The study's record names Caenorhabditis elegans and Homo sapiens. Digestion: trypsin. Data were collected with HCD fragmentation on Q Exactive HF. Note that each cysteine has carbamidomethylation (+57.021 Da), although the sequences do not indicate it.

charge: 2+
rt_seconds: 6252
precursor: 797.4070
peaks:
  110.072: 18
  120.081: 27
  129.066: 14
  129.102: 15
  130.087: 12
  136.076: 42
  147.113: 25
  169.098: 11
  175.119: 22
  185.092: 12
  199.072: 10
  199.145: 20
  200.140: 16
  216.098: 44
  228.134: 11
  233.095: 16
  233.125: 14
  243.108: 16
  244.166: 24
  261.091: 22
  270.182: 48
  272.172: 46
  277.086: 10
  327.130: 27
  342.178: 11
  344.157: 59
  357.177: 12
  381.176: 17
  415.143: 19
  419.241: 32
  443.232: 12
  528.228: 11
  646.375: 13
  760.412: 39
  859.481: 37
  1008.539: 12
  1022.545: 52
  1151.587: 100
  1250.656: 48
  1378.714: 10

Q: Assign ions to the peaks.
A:
120.081	imm(F)
136.076	imm(Y)
175.119	y1
199.072	b2-NH3
200.140	internal QV-CO
216.098	b2
228.134	internal QV
243.108	internal NQ
272.172	y2
327.130	b3-NH3
342.178	internal NQV
344.157	b3
357.177	internal QVE
419.241	y3
760.412	y6
859.481	y7
1022.545	y8
1151.587	y9
1250.656	y10
1378.714	y11

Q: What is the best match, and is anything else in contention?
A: TNQVEYVNQVFPR 99%

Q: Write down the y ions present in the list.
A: y1, y2, y3, y6, y7, y8, y9, y10 and y11.

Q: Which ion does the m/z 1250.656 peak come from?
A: The ion y10 gives the peak at m/z 1250.656; it corresponds to the last 10 residues (VEYVNQVFPR), charge 1+.

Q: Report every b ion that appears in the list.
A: b2 and b3.

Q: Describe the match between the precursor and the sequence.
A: m/z (calc) = 797.4046; error = +3.0 ppm.